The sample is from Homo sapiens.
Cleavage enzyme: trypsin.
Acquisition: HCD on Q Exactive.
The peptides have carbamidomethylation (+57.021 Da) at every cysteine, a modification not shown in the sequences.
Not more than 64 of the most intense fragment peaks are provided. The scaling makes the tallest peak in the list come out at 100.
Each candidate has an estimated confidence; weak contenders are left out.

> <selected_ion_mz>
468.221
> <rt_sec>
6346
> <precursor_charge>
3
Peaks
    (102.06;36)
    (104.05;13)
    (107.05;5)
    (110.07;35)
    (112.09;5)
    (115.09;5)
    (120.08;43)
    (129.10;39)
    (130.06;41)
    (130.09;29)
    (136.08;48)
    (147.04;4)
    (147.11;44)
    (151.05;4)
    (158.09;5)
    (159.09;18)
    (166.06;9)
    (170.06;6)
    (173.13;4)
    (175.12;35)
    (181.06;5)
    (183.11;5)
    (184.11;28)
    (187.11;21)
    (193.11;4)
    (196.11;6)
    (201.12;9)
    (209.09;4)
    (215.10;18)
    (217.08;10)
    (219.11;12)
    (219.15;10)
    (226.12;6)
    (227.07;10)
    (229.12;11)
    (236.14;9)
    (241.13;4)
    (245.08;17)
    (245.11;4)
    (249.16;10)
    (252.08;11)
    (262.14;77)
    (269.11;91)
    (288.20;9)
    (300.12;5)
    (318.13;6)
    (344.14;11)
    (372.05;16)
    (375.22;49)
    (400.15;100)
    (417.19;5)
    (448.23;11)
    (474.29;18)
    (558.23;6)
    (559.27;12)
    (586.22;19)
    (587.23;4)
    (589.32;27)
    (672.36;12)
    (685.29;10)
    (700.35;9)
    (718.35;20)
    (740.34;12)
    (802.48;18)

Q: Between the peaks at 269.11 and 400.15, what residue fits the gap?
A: Taking the difference yields 131.04, in agreement with methionine (M), residue mass 131.04.

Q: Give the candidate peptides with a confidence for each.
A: {"MHMWVEDVLDK": 0.99}

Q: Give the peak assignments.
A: 147.11 -> y1, 262.14 -> y2, 375.22 -> y3, 474.29 -> y4, 589.32 -> y5, 718.35 -> y6, 269.11 -> b2, 400.15 -> b3, 586.22 -> b4, 685.29 -> b5, 129.10 -> y1-H2O, 130.09 -> y1-NH3, 245.11 -> y2-NH3, 700.35 -> y6-H2O, 559.27 -> y9-NH3^2, 558.23 -> a4, 187.11 -> internal DV-CO, 201.12 -> internal VE-CO, 215.10 -> internal DV, 217.08 -> internal ED-CO, 227.07 -> internal ED-H2O, 229.12 -> internal VE, 245.08 -> internal ED, 318.13 -> internal MW, 344.14 -> internal VED, 417.19 -> internal MWV, 102.06 -> immonium E, 104.05 -> immonium M, 110.07 -> immonium H, 159.09 -> immonium W

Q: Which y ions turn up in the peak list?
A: y1, y2, y3, y4, y5 and y6.

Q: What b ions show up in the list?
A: b2, b3, b4 and b5.

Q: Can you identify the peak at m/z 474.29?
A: m/z 474.29 is due to y4, that is, the last 4 residues (VLDK), charge 1+.